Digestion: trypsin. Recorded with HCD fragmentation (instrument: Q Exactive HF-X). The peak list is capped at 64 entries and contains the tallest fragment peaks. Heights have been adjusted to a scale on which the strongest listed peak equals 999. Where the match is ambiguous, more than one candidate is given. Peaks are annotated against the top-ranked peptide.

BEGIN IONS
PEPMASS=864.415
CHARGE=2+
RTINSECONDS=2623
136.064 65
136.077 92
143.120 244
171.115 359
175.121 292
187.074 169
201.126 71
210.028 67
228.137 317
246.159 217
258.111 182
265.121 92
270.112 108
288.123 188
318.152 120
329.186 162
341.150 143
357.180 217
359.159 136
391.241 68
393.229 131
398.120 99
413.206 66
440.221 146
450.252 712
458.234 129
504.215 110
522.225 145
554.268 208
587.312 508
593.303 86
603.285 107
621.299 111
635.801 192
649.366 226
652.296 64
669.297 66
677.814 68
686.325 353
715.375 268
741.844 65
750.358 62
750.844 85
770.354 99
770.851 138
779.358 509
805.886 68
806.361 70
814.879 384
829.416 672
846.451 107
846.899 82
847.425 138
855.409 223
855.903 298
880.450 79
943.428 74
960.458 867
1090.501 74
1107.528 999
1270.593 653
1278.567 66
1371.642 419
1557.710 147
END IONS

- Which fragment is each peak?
  - 175.121: y1 +R
- 246.159: y2 +A
- 393.229: y3 +F
- 450.252: y4 +G
- 587.312: y5 +H
- 715.375: y6 +Q
- 829.416: y7 +N
- 960.458: y8 +M
- 1107.528: y9 +F
- 554.268: y9++
- 1270.593: y10 +Y
- 635.801: y10++
- 1371.642: y11 +T
- 686.325: y11++
- 750.844: y12++ +E
- 1557.710: y13 +G
- 779.358: y13++
- 814.879: y14++ +A
- 171.115: b2 +VA
- 228.137: b3 +G
- 357.180: b4 +E
- 458.234: b5 +T
- 621.299: b6 +Y
- 1278.567: b11
- 943.428: y8-NH3
- 1090.501: y9-NH3
- 677.814: y11-NH3++
- 741.844: y12-H2O++
- 770.354: y13-H2O++
- 770.851: y13-NH3++
- 806.361: y14-NH3++
- 440.221: b5-H2O
- 603.285: b6-H2O
- 750.358: b7-H2O
- 143.120: a2
- 329.186: a4
- 593.303: a6
- 855.409: p-H2O++
- 855.903: p-NH3++
- 187.074: int(GE)
- 258.111: int(AGE)
- 265.121: int(TY)
- 270.112: int(GET-H2O)
- 288.123: int(GET)
- 359.159: int(AGET)
- 136.077: immonium Y

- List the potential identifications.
  VAGETYFMNQHGFAR
Match confidence: near certain
Other candidates: -

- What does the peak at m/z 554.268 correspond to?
  At m/z 554.268 the ion is y9++, which denotes the last 9 residues (FMNQHGFAR), charge 2+.

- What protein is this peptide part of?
  Aldose 1-epimerase family protein (KII88_06320, A0AB35FZJ9, Leuconostoc gelidum), residues 62 to 76; it is shared, with other genes numbering 1.

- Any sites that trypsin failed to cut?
  No.